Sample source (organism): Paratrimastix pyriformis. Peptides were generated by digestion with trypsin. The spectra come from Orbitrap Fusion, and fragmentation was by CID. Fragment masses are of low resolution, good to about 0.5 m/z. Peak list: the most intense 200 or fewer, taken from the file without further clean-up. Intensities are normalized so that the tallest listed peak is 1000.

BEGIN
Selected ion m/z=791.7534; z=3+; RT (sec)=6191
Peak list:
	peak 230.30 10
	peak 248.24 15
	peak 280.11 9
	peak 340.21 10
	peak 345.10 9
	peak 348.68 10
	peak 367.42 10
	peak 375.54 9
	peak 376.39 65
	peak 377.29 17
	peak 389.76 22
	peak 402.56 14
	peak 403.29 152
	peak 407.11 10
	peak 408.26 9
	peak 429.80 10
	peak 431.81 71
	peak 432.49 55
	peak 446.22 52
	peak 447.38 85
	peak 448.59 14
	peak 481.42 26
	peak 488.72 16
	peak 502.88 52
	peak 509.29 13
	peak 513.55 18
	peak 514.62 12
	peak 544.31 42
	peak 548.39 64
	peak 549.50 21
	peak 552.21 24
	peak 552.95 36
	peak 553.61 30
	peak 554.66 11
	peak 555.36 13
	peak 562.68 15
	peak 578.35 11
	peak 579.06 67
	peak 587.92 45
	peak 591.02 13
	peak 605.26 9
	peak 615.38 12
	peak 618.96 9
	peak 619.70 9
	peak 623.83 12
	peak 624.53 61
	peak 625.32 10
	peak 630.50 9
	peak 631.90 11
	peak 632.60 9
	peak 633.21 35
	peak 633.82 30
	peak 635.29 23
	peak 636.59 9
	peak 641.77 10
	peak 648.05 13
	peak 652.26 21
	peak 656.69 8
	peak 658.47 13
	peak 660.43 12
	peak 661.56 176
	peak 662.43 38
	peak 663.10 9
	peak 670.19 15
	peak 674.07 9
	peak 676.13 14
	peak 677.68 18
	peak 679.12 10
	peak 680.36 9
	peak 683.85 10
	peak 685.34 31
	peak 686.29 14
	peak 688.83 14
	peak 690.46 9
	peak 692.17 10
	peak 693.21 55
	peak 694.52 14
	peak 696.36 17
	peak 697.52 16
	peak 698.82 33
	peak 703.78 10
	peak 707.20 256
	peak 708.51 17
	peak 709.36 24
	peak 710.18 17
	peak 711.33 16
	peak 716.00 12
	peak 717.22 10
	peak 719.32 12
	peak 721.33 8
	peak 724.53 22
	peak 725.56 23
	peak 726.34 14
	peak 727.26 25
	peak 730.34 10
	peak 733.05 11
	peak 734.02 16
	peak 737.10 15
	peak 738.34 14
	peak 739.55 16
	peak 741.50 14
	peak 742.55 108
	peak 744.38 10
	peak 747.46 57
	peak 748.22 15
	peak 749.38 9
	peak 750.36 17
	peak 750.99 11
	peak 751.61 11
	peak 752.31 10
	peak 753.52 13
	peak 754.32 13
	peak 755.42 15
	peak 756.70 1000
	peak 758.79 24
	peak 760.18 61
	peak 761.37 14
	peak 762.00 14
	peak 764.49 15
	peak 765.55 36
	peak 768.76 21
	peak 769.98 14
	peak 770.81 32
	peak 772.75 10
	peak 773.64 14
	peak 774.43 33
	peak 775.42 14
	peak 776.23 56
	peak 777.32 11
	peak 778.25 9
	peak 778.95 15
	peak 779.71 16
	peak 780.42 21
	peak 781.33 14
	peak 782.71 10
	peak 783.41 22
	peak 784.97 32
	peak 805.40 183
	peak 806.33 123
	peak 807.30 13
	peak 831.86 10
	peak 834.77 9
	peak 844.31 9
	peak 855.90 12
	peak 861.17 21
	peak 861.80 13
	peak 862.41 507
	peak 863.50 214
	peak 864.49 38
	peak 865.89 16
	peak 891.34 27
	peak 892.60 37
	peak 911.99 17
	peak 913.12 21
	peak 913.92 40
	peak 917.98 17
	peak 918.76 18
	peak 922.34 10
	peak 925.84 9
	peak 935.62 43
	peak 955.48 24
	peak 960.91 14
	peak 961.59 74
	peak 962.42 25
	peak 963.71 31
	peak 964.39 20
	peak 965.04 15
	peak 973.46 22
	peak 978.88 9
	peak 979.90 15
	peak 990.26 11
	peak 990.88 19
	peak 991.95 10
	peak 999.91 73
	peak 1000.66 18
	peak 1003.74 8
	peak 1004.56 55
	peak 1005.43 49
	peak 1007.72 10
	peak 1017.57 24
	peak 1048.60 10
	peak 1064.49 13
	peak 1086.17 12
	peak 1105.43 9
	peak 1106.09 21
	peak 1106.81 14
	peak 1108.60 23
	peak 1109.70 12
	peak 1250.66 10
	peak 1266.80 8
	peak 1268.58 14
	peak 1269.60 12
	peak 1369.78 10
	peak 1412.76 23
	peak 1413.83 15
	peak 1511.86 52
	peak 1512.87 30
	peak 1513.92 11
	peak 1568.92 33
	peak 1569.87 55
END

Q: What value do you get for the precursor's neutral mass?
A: 2372.238 Da, from (m/z − 1.00728) × 3.

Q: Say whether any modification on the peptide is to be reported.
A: Yes, specifically a TMT 6/10/11-plex tag on the N-terminus, carbamidomethylation on C9, carbamidomethylation on C14 and a TMT 6/10/11-plex tag on K17.

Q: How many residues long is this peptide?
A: 17 residues long.

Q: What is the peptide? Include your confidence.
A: (+229.16)-HANPELLTC(+57.02)FVGPC(+57.02)TAK(+229.16) 99%

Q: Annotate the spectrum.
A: 376.39 (y1) | 377.29 (y1 13C) | 389.76 (b5²⁺) | 403.29 (y5²⁺) | 431.81 (y6²⁺) | 447.38 (y2) | 502.88 (b7²⁺) | 548.39 (y3) | 549.50 (y3 13C) | 685.34 (y10²⁺) | 707.20 (b10²⁺) | 756.70 (b11²⁺) | 784.97 (b12²⁺) | 805.40 (y5) | 806.33 (y5 13C) | 862.41 (y6) | 863.50 (y6 13C) | 961.59 (y7) | 962.42 (y7 13C) | 1108.60 (y8) | 1109.70 (y8 13C) | 1412.76 (b10) | 1413.83 (b10 13C) | 1511.86 (b11) | 1512.87 (b11 13C) | 1568.92 (b12)

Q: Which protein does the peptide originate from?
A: Fe-hydrogenase (PAPYR_6388, A0ABQ8UFD4), residues 352 to 368; it is shared, with other genes numbering 1.

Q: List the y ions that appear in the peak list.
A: y1, y2, y3, y5, y6, y7, y8 and y10.

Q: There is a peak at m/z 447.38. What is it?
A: Ion y2 is the peak at m/z 447.38: the last 2 residues (AK), charge 1+.

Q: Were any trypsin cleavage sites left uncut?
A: There are none.